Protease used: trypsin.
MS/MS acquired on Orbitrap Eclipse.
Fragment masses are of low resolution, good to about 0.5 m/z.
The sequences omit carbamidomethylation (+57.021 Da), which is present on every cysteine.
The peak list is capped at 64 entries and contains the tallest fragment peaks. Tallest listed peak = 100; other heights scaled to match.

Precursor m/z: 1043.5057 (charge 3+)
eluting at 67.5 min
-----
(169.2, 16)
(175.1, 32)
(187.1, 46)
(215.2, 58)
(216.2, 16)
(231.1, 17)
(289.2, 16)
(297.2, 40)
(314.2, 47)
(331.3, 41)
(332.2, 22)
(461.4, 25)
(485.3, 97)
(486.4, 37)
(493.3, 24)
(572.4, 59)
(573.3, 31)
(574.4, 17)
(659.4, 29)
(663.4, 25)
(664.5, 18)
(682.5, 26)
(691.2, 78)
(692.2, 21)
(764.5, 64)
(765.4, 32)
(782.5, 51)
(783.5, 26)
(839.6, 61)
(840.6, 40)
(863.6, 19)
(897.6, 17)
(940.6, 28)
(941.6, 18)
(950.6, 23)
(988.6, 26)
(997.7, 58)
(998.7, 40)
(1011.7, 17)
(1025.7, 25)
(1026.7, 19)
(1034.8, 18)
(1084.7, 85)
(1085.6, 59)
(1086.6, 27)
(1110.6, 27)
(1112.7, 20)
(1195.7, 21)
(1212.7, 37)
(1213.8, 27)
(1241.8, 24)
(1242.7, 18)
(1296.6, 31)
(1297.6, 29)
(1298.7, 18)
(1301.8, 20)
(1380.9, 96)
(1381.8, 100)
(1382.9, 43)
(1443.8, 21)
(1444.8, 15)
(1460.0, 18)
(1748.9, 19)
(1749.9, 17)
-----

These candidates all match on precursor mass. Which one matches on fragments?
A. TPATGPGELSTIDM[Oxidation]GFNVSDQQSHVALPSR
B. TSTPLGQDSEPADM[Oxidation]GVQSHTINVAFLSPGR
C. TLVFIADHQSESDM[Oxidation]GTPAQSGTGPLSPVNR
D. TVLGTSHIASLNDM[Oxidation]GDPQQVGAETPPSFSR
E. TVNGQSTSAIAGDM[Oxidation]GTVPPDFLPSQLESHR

Pick C, TLVFIADHQSESDM[Oxidation]GTPAQSGTGPLSPVNR.

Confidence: very high, 99%
Interpreted peaks:
175.1 y1
289.2 y2
485.3 y4
572.4 y5
782.5 y7
839.6 y8
940.6 y9
997.7 y10
1084.7 y11
1212.7 y12
1380.9 y14
691.2 y14^2
215.2 b2
314.2 b3
461.4 b4
897.6 b8
1025.7 b9
1112.7 b10
1241.8 b11
1443.8 b13
1748.9 b16
1195.7 y12-NH3
187.1 a2
486.4 y4 13C
783.5 y7 13C
840.6 y8 13C
941.6 y9 13C
998.7 y10 13C
1026.7 b9 13C
1085.6 y11 13C
1213.8 y12 13C
1381.8 y14 13C
1444.8 b13 13C
1749.9 b16 13C